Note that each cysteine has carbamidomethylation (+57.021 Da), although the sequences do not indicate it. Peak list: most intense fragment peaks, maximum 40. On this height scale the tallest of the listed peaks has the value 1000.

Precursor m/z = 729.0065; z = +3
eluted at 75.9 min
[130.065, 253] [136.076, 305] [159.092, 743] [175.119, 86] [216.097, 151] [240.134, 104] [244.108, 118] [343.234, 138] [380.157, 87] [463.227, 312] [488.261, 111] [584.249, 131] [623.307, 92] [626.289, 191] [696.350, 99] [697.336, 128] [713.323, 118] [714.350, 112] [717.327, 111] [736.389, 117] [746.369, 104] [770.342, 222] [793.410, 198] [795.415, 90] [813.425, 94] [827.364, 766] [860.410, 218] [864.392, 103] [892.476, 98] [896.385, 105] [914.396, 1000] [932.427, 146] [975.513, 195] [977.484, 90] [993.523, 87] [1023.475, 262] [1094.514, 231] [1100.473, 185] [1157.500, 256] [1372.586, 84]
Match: QGATGWLVNTGWSGGSYGSGSR, 99%
Modified residues: none
Precursor mass error: -0.4 ppm
Explained intensity: 66%
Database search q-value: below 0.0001
Protein: phosphoenolpyruvate carboxykinase (ATP) (A0A3Q7JCG7)
Location: 530-551
Protein's organism: Solanum lycopersicum
Fragment assignments: 914.396 y10, 827.364 y9, 159.092 Imm-W, 463.227 y5, 136.076 Imm-Y, 1157.500 y12, 770.342 y8, 626.289 y6, 1100.473 y11, 216.097 internal NT, 584.249 b6-NH3, 697.336 b7-NH3, 713.323 y7, 244.108 internal GW, 714.350 b7, 896.385 y10-H2O, 696.350 b7-H2O, 813.425 b8, 795.415 b8-H2O, 175.119 y1, 1372.586 y14

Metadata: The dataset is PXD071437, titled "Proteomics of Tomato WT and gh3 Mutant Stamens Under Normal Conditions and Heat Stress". Species of origin: Solanum lycopersicum. Sample details: strain: Micro-Tom; material: stamens from 10 mm floral buds. The enzyme used for digestion was trypsin. Run on Q Exactive.